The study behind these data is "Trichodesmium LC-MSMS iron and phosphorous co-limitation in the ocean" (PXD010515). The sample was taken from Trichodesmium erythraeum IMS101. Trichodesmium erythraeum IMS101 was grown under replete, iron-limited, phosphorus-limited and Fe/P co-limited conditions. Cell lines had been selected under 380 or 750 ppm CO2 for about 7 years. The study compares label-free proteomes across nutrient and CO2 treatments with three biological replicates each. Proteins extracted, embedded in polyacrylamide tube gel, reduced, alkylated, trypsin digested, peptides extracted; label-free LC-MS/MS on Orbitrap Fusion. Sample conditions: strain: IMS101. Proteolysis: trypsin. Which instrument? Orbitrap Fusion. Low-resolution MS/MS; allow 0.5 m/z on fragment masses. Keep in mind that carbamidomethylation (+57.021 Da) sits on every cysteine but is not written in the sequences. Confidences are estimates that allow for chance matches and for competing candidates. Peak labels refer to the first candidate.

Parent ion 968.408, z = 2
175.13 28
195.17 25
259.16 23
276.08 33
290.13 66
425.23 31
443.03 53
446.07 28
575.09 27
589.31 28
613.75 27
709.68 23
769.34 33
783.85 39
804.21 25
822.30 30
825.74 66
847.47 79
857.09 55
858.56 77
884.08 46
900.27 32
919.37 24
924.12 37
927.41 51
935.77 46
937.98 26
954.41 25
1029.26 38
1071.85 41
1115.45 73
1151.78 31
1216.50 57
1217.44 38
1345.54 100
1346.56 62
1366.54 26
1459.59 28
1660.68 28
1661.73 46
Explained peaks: y1 175.13, b2-17 259.16, b2 276.08, y2 290.13, y6 769.34, b7-17 804.21, y7 900.27, y9 1115.45, y10 1216.50, y10 iso1 1217.44, y11 1345.54, y11 iso1 1346.56, y14 1660.68
ID: QM[Oxidation]TTIETSQMSNYDDR
Probability correct: 0.99
Mods: oxidation on M2
Explained intensity: 36%
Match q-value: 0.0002
Protein match: CpcD phycobilisome linker-like (Tery_0986, Q117F8)
Observed mass: 1934.801 Da